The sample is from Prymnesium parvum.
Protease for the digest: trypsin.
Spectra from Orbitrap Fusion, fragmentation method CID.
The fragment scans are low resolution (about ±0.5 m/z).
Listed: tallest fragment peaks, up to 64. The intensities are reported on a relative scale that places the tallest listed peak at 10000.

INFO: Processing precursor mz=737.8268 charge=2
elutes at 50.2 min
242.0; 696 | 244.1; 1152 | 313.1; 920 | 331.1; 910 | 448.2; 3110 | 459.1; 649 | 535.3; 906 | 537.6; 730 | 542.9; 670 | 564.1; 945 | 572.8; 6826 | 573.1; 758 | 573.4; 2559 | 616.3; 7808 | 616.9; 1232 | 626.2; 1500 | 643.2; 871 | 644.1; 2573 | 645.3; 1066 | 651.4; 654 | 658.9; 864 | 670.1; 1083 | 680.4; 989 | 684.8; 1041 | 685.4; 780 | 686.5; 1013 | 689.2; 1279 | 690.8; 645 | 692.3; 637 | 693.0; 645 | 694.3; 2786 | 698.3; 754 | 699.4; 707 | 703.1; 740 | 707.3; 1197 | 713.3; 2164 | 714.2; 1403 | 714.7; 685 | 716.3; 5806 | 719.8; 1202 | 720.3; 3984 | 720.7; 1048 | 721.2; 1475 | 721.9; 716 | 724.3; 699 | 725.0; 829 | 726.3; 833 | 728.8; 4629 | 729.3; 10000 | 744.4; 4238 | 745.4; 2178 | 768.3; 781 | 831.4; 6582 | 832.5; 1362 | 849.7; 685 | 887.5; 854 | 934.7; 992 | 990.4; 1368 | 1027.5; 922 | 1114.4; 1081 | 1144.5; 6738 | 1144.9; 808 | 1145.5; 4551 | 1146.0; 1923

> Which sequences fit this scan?
DGASPSESPAQSWR
P(correct): 99%

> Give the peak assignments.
{"b3": 244.1, "b4-H2O": 313.1, "b4": 331.1, "y3": 448.2, "y10++": 572.8, "y11++": 616.3, "b7-H2O": 626.2, "b7": 644.1, "b7 isotope": 645.3, "y13++": 680.4, "b8-H2O": 713.3, "y6-H2O": 726.3, "precursor-H2O++": 728.8, "y6": 744.4, "y6 isotope": 745.4, "y7": 831.4, "y7 isotope": 832.5, "b11": 1027.5, "b12": 1114.4, "y10": 1144.5}